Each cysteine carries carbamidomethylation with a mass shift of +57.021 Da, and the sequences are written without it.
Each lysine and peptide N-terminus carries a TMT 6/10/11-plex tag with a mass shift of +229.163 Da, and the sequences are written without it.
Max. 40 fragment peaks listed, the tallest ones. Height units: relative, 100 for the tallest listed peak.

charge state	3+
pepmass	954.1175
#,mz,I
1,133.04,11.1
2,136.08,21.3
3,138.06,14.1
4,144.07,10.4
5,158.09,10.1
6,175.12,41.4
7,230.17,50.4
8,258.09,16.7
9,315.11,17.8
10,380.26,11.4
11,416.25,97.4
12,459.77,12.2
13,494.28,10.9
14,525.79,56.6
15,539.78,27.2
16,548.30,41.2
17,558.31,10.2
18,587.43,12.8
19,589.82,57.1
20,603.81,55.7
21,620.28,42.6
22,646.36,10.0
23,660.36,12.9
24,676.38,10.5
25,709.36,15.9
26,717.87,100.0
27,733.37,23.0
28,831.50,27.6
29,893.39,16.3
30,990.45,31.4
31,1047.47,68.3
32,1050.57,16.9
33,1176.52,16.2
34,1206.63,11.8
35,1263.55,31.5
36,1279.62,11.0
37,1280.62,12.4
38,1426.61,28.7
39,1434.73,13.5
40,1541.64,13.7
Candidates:
#1 KEDSCQLN(deam)YSEGPCLGMQER 99%
PTMs: deamidation on N8
Theoretical neutral mass: 2859.3243 Da
Intensity explained: 75%
Bond coverage: 15 of 19
From protein: Protein AMBP (Ambp, Q07456)
Neutral mass: 2859.331 Da
Order taken from the database: E2-D3, G16-E19
Ion assignments:
  175.12 y1 +R
  620.28 y5
  733.37 y6 +L
  893.39 y7 +C
  990.45 y8 +P
  1047.47 y9 +G
  1176.52 y10 +E
  1263.55 y11 +S
  1426.61 y12 +Y
  1541.64 y13 +N(deam)
  587.43 b1 +K
  831.50 b3 +ED
  416.25 b3 2+
  459.77 b4 2+ +S
  539.78 b5 2+ +C
  1206.63 b6 +Q
  603.81 b6 2+
  660.36 b7 2+ +L
  1434.73 b8 +N(deam)
  717.87 b8 2+
  158.09 y1-NH3
  709.36 b8-NH3 2+
  258.09 internal PC
  315.11 internal GPC
  133.04 immonium C(cam)
  136.08 immonium Y
  230.17 cleaved tag

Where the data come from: organism=Mus musculus. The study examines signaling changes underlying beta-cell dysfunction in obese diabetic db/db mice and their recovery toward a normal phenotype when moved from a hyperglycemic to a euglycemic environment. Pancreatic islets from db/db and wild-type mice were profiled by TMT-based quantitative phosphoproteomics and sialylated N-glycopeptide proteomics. Sample details: strain: C57BL/6J; material: pancreatic islets.